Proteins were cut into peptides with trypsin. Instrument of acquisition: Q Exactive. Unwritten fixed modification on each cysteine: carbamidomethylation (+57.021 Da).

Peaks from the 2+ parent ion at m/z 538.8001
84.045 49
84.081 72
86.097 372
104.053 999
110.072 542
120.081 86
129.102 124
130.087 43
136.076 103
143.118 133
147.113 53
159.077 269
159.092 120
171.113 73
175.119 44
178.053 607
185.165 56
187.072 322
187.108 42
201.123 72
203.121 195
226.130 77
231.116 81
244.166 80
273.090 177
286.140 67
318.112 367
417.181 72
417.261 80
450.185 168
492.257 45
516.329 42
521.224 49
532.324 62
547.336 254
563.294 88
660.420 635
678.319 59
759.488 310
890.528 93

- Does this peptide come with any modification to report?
  No reportable modification.

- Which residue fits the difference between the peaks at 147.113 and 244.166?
  Gap 97.053: proline (P), residue mass 97.053.

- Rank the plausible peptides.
  DAMVIFRPK
ID confidence: 99%

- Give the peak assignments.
  y1+ = 147.113, y2+ = 244.166, y4+ = 547.336, y5+ = 660.420, y6+ = 759.488, y7+ = 890.528, b2+ = 187.072, b3+ = 318.112, b4+ = 417.181, y1-H2O+ = 129.102, y1-NH3+ = 130.087, a2+ = 159.077, internal-MV-CO = 203.121, internal-MV = 231.116, internal-IFR = 417.261, internal-VIFR = 516.329, immonium K-NH3 = 84.081, immonium L/I = 86.097, immonium M = 104.053, immonium F = 120.081

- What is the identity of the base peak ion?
  The annotation at m/z 104.053 is immonium M, which stands for the immonium ion of methionine.

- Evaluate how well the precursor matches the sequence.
  Theoretical m/z = 538.7997, thus error = +0.8 ppm.